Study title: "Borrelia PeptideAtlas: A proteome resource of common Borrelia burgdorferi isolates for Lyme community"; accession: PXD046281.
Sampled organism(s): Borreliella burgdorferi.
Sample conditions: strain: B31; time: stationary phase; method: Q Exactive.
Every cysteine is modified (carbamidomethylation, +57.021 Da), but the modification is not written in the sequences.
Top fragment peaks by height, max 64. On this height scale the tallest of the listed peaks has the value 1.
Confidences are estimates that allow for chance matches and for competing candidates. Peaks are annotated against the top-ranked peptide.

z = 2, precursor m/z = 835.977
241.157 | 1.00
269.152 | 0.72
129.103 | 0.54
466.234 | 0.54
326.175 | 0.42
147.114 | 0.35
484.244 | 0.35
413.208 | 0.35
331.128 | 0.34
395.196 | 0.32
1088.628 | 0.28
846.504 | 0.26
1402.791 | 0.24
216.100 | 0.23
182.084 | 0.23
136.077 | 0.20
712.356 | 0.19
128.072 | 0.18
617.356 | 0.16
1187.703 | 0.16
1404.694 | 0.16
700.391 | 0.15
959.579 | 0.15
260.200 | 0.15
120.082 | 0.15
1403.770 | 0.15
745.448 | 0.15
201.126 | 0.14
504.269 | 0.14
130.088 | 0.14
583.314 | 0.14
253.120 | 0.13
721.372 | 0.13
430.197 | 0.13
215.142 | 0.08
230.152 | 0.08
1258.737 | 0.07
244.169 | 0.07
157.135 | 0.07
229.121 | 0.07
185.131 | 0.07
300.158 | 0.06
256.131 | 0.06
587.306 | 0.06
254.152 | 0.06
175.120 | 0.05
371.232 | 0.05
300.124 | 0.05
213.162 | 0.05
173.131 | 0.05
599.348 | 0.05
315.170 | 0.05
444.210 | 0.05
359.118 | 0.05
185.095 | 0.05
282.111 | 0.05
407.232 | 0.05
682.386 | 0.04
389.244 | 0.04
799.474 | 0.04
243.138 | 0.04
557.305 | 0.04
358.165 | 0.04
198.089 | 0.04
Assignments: nothing assigned
ID: none found